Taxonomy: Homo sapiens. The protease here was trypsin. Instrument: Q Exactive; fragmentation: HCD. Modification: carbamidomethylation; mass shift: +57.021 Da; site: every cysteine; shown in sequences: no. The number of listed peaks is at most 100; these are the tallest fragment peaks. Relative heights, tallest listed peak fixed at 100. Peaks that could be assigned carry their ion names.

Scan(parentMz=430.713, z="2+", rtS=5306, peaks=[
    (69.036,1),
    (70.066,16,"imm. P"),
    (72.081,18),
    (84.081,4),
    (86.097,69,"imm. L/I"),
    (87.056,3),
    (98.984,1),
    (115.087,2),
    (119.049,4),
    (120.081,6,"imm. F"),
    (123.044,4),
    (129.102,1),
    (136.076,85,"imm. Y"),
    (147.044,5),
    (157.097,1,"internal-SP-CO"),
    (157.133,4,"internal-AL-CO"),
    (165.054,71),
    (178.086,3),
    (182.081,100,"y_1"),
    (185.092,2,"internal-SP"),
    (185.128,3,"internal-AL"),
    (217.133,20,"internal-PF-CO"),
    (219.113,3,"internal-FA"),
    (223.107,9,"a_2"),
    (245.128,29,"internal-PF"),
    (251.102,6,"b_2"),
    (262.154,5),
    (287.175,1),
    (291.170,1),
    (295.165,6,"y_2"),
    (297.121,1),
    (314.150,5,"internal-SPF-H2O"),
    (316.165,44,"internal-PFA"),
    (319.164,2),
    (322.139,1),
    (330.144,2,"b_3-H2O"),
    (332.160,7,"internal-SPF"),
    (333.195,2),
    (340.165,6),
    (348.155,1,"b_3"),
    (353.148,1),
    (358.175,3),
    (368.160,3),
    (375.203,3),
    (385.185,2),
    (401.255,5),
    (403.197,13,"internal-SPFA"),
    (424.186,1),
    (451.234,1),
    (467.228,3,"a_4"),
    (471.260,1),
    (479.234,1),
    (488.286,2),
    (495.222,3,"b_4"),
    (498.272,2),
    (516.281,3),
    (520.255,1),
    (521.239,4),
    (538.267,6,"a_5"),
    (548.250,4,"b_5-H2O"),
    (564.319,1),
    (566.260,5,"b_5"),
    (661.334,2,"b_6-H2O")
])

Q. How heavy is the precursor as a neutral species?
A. Take the m/z, subtract 1.00728, multiply what remains by 2, and you get 859.411 Da.

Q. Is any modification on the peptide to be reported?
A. Negative.

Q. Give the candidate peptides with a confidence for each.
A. YSPFALY 0.95

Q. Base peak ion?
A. At m/z 182.081: y_1, corresponding to the last residue (Y), charge 1+.

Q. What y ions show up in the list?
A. y1 and y2.

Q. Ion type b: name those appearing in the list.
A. b2, b3, b4 and b5.

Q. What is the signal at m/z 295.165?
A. m/z: 295.165 | Ion: y_2 | Description: the last 2 residues (LY), charge 1+